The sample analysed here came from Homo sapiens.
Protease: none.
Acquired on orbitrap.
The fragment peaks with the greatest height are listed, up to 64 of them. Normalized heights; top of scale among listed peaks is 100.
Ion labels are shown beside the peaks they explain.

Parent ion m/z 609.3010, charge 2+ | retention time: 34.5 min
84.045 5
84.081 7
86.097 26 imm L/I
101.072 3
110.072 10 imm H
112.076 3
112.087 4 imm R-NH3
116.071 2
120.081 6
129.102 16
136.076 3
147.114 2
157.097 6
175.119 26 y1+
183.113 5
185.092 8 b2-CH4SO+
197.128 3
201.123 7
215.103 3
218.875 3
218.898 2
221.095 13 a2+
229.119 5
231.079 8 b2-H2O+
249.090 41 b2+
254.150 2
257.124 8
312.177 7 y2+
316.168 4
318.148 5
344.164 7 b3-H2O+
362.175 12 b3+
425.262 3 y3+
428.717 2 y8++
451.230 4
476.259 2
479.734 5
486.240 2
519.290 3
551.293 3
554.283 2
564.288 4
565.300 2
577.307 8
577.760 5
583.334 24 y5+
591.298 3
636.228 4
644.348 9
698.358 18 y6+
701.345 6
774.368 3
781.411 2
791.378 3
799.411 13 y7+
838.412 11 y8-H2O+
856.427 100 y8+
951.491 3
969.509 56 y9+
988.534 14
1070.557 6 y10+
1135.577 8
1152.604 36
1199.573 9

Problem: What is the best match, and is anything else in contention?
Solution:
- M(ox)TIGTDSALHR 99%

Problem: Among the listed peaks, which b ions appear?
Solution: b2 and b3.

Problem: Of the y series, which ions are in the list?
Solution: y1, y2, y3, y5, y6, y7, y8, y9 and y10.